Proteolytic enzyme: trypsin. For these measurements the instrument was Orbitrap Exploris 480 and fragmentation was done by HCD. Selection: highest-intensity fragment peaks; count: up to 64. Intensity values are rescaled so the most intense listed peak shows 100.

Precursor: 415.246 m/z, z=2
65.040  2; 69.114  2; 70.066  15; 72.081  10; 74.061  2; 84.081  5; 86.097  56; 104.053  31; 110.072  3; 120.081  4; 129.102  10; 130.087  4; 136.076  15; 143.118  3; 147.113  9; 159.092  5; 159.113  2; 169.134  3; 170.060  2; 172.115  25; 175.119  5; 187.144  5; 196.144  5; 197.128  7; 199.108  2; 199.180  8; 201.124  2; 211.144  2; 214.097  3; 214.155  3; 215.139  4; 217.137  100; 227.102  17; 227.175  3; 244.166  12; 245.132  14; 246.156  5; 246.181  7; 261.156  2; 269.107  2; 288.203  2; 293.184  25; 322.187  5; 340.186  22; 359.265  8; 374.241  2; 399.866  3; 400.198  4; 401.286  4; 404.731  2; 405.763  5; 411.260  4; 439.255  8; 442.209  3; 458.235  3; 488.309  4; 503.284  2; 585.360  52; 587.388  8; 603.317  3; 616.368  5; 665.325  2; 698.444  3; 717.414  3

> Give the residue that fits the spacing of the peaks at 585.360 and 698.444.
Between the peaks lies a gap of 113.084, matching leucine or isoleucine (L/I), for which the residue mass is 113.084.

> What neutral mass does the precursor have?
828.477 Da, i.e. (m/z − 1.00728) × 2.

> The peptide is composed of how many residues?
The peptide has 7 residues.

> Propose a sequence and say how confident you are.
MLPEIVK
Probability: 99%

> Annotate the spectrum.
147.113 is y1; 246.181 is y2; 359.265 is y3; 488.309 is y4; 585.360 is y5; 293.184 is y5^2; 698.444 is y6; 245.132 is b2; 129.102 is y1-H2O; 130.087 is y1-NH3; 217.137 is a2; 199.108 is int(PE-CO); 211.144 is int(LP); 227.102 is int(PE); 340.186 is int(LPE); 439.255 is int(PEIV); 70.066 is imm P; 72.081 is imm V; 84.081 is imm K-NH3; 86.097 is imm L/I; 104.053 is imm M

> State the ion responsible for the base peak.
The signal at m/z 217.137 is annotated a2: the first 2 residues (ML), charge 1+, minus CO.

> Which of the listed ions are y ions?
y1, y2, y3, y4, y5 and y6.

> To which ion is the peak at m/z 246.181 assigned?
You are looking at y2 at m/z 246.181, which corresponds to the last 2 residues (VK), charge 1+.